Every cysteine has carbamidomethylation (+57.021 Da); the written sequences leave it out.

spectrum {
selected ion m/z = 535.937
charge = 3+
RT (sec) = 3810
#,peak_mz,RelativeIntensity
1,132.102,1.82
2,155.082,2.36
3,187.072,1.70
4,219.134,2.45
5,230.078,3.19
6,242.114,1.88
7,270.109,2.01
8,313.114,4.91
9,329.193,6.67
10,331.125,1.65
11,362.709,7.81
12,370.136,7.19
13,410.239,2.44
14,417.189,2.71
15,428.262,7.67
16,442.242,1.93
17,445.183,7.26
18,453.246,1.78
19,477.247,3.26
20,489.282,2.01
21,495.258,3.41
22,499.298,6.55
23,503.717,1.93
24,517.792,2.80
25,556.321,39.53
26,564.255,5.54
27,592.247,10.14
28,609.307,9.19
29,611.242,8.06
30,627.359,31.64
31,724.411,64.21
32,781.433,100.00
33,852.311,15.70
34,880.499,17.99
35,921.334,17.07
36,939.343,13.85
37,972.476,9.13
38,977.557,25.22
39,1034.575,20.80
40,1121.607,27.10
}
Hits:
- (carb)-GETGPSGPVGPAGAVGPR (leaning, 75%)
Peaks accounted for: 155.082 -> GP internal; 230.078 -> b2; 242.114 -> GPS internal; 313.114 -> b3-H2O; 329.193 -> y3; 331.125 -> b3; 362.709 -> y8++; 370.136 -> b4-H2O; 428.262 -> y4; 453.246 -> PAGAVG internal; 489.282 -> y11++; 495.258 -> PSGPVG internal; 499.298 -> y5; 517.792 -> y12++; 556.321 -> y6; 611.242 -> b7-H2O; 627.359 -> y7; 724.411 -> y8; 781.433 -> y9; 880.499 -> y10; 977.557 -> y11; 1034.575 -> y12; 1121.607 -> y13

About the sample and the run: The sample analysed here came from Homo sapiens. The sample: clinical group: ovarian cancer metastasis; extract: ECM enrichment, urea solubilization, trypsin digest. Protease: trypsin. Spectra were acquired on Q Exactive.